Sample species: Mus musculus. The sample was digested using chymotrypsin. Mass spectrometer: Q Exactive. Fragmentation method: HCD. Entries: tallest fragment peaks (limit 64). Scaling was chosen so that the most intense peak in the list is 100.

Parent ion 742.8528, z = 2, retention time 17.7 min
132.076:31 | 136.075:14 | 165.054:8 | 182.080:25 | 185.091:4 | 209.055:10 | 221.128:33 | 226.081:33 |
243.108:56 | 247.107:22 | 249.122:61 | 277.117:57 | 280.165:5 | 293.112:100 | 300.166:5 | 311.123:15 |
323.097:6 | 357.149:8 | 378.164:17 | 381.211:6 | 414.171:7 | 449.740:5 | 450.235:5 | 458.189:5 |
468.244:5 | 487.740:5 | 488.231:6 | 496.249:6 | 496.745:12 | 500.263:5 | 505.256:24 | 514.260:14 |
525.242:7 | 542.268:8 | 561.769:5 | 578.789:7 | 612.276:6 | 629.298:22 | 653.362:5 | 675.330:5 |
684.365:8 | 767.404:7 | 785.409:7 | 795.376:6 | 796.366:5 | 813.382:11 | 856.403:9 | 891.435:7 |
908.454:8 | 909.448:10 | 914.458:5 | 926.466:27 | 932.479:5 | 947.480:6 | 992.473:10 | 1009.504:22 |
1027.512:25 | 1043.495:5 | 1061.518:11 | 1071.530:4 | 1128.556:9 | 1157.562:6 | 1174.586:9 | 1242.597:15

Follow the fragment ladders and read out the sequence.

Precursor neutral mass is 1483.691 Da (m/z 742.8528, charge state 2+).

Starting from water plus a proton (19.018), the y series reads from the C-terminus:
y1 182.080: +163.062 = Y
y2 311.123: +129.043 = E
y3 458.189: +147.066 = F
y? 856.403: +398.214 = an unresolved gap
y? 1071.530: +215.127 = a gap that fits K + S (order open)
y? 1128.556: +57.026 = G
y? 1242.597: +114.041 = N
The last y ion falls 242.10 short of MH+, which corresponds to a gap that fits N + Q (order open)

Start at 1.007 (a proton) and follow the b series from the N-terminus:
b2 243.108: +242.101 = a gap that fits N + Q (order open)
b3 357.149: +114.041 = N
b4 414.171: +57.022 = G
b5 542.268: +128.097 = K
b6 629.298: +87.030 = S
b8 813.382: +184.084 = a gap that fits P + S (order open)
b9 926.466: +113.084 = L/I
b10 1027.512: +101.046 = T
b11 1174.586: +147.074 = F
MH+ less water exceeds the last b ion by 292.10, corresponding to a gap that fits E + Y (order open)

So far the sequence reads <242.101>NGKS<184.084>LTFEY, with masses in place of the unread parts. Read L as L or I.

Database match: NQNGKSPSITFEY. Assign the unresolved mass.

242.101 Da is NQ, whose residues add up to 242.102.
184.084 Da is PS, whose residues add up to 184.085.
Total: 1483.694 Da calculated, 1483.691 Da from the precursor.

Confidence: 0.99
Matched peaks:
y1+ +Y	182.080
y2+ +E	311.123
y3+ +F	458.189
y7+	856.403
y9+ +KS	1071.530
y10+ +G	1128.556
y11+ +N	1242.597
b2+ +NQ	243.108
b3+ +N	357.149
b4+ +G	414.171
b5+ +K	542.268
b6+ +S	629.298
b8+ +PS	813.382
b9+ +I	926.466
b10+ +T	1027.512
b10++	514.260
b11+ +F	1174.586
y2-H2O+	293.112
b2-NH3+	226.081
b5-NH3+	525.242
b6-NH3+	612.276
b8-H2O+	795.376
b9-H2O+	908.454
b9-NH3+	909.448
b10-H2O+	1009.504
b10-H2O++	505.256
b11-NH3+	1157.562
b11-H2O++	578.789
int. SP	185.091
int. TF-CO	221.128
int. TF	249.122
int. FE	277.117
int. NGK	300.166
int. TFE	378.164
int. PSITFE	675.330
Imm-Y	136.075